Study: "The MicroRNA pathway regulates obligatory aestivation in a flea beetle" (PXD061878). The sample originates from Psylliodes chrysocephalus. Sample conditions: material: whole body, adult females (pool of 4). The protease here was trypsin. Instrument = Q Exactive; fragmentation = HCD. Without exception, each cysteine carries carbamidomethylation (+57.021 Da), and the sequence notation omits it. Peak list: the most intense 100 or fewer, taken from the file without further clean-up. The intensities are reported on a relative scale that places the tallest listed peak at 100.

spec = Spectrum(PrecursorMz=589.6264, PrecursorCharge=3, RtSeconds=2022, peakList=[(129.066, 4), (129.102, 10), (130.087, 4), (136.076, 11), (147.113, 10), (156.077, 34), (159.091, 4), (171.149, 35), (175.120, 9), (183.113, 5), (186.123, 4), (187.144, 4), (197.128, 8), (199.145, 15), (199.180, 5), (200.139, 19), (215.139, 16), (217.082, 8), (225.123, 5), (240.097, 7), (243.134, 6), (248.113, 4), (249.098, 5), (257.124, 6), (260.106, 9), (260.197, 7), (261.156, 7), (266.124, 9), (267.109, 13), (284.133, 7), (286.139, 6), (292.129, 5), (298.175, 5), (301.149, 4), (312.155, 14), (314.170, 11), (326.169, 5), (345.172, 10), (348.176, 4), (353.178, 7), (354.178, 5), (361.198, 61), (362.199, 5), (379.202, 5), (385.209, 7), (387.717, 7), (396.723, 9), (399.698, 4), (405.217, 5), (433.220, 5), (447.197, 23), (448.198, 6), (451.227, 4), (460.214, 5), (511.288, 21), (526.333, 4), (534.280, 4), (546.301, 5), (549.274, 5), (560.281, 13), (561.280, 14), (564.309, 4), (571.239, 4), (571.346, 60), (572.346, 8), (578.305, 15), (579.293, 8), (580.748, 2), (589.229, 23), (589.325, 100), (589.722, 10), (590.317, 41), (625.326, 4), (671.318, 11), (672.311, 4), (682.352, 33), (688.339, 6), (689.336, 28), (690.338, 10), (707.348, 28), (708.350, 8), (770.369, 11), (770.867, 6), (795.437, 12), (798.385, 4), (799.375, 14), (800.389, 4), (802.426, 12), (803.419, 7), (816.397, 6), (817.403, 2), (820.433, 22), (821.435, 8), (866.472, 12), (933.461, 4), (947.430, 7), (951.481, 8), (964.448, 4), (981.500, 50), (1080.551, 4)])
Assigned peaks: {"156.077": "y1 +H", "284.133": "y2 +Q", "447.197": "y3 +Y", "560.281": "y4 +I", "688.339": "y5 +Q", "816.397": "y6 +Q", "947.430": "y7 +M", "243.134": "b2 +EL", "314.170": "b3 +A", "451.227": "b4 +H", "579.293": "b5 +Q", "707.348": "b6 +Q", "820.433": "b7 +I", "951.481": "b8 +M", "266.124": "y2-H2O", "267.109": "y2-NH3", "671.318": "y5-NH3", "799.375": "y6-NH3", "225.123": "b2-H2O", "433.220": "b4-H2O", "561.280": "b5-H2O", "689.336": "b6-H2O", "345.172": "b6-H2O++", "802.426": "b7-H2O", "933.461": "b8-H2O", "215.139": "a2", "136.076": "immonium Y", "448.198": "y3 iso1", "690.338": "b6-H2O iso1", "708.350": "b6 iso1", "817.403": "y6 iso1", "821.435": "b7 iso1"}
Putative peptide: ELAHQQIMQQIYQH
Est. probability: 99%
Other contenders: none
Intensity explained: 31% | Protein match: Uncharacterized protein (PSYICH_LOCUS1702, A0A9P0CBI3) | Organism: Psylliodes chrysocephalus | Cleavage: one end was not made by the enzyme | Order not shown by the fragments: E1-L2